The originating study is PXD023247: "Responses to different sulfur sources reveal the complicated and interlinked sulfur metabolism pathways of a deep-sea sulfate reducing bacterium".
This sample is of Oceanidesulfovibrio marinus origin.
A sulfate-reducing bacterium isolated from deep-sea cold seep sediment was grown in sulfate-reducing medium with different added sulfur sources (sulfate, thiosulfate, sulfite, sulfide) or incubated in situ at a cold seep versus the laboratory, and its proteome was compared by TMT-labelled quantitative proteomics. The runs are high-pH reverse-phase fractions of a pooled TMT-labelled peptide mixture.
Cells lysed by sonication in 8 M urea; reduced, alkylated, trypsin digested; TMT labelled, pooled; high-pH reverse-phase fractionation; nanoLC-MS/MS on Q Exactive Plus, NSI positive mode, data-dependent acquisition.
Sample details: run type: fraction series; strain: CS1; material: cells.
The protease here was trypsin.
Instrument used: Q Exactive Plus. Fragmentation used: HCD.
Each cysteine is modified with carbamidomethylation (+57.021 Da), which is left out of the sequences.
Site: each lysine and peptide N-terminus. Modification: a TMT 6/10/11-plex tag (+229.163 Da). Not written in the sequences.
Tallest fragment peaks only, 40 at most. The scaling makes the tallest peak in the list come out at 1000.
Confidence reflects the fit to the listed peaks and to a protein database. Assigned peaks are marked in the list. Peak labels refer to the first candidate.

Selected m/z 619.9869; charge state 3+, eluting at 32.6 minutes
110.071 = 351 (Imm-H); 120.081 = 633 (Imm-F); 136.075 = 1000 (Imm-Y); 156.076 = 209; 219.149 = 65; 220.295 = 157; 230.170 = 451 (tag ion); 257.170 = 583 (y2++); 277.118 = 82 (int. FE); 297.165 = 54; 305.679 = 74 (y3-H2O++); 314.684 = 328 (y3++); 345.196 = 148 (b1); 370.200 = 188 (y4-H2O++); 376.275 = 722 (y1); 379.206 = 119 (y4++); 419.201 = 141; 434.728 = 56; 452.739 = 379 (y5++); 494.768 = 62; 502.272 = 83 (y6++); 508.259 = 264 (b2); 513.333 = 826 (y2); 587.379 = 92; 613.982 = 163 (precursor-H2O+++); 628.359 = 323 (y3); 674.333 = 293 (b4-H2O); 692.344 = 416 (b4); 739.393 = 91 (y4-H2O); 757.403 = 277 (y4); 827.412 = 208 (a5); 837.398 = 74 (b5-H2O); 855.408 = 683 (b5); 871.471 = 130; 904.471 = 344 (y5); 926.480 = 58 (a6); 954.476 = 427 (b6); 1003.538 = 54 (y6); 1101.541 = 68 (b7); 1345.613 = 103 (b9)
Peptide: DYPSYVFEDHK (99%)
PTMs: only the fixed ones; Elemental formula: C81[13C]8H126N16[15N]2O25; Monoisotopic mass: 1856.9351 Da; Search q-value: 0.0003; From protein: Small ribosomal subunit protein uS3 (rpsC, A0A6P1ZF95); Organism: Oceanidesulfovibrio marinus